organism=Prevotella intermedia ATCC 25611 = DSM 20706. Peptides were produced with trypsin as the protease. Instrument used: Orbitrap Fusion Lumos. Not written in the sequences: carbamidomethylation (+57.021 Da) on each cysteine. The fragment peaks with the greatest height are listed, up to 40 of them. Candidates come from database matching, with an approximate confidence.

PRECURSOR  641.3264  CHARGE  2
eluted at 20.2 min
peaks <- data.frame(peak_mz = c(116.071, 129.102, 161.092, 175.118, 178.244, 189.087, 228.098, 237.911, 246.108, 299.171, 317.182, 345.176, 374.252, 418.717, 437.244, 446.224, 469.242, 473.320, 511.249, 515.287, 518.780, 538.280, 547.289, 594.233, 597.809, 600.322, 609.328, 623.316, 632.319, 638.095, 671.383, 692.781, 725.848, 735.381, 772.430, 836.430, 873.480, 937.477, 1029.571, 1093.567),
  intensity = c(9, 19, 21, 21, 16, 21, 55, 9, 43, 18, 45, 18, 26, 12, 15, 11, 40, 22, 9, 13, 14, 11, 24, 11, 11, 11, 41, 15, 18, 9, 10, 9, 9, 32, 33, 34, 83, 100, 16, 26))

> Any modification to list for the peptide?
Yes. To be listed: oxidation on M7.

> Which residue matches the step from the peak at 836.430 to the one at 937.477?
Measured gap 101.047 versus residue mass 101.048: a match to threonine (T).

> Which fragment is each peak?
{"161.092": "a2", "175.118": "y1", "189.087": "b2", "228.098": "b3-H2O", "246.108": "b3", "317.182": "a4", "345.176": "b4", "374.252": "y3", "418.717": "y7++", "437.244": "y8-CH4SO++", "446.224": "b5", "469.242": "y8++", "473.320": "y4", "515.287": "y10-CH4SO++", "518.780": "y9++", "538.280": "y10-H2O++", "547.289": "y10++", "597.809": "y11++", "609.328": "precursor-CH4SO++", "632.319": "precursor-H2O++", "671.383": "y6-CH4SO", "735.381": "y6", "772.430": "y7-CH4SO", "836.430": "y7", "873.480": "y8-CH4SO", "937.477": "y8", "1029.571": "y10-CH4SO", "1093.567": "y10"}

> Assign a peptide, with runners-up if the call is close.
#1 STGVTTM(+15.99)DVAKR: 0.99

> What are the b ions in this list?
b2, b3, b4 and b5.

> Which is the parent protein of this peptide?
Probable glycine dehydrogenase (decarboxylating) subunit 2 (gcvPB, A0A246ET99), residues 394 to 405.

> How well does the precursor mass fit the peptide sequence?
The calculated value is m/z 641.3270, and the resulting error is -0.9 ppm.